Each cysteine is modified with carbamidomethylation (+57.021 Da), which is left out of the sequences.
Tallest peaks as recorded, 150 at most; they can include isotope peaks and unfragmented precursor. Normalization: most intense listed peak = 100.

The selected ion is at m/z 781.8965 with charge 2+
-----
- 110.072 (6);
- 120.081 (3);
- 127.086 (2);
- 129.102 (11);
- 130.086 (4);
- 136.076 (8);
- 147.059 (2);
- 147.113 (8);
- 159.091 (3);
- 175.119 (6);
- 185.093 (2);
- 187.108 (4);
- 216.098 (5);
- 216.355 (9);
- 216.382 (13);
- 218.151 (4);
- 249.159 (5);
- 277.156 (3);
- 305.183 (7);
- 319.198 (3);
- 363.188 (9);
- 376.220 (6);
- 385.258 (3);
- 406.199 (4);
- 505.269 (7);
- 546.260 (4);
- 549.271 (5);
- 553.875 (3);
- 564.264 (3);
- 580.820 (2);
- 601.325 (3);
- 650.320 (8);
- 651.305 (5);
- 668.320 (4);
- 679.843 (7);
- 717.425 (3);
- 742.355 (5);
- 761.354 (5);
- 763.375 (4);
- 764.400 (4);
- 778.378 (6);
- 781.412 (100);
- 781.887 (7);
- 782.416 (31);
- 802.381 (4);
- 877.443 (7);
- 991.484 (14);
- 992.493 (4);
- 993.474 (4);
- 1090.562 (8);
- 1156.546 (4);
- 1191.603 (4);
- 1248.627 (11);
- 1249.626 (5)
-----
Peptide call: VSQGTVNVQTWSEK
Est. probability: 0.99
Lower-ranked matches: -
Calculated mass: 1561.7736 Da | Backbone bonds with an ion: 11 of 13 | Precursor neutral mass: 1561.778 Da | Residues the ladder does not order: V1-S2, S12-E13
Identified fragments:
| m/z | ion |
|---|---|
| 147.113 | y(1) |
| 363.188 | y(3) |
| 549.271 | y(4) |
| 650.320 | y(5) |
| 778.378 | y(6) |
| 877.443 | y(7) |
| 991.484 | y(8) |
| 1090.562 | y(9) |
| 1191.603 | y(10) |
| 1248.627 | y(11) |
| 187.108 | b(2) |
| 129.102 | y(1)-H2O |
| 130.086 | y(1)-NH3 |
| 761.354 | y(6)-NH3 |
| 679.843 | y(12)-H2O^2+ |
| 159.091 | Imm-W |
| 992.493 | y(8) isotope |
| 1249.626 | y(11) isotope |

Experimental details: Peptides were generated by digestion with trypsin. Spectra were recorded on Q Exactive HF-X using HCD fragmentation.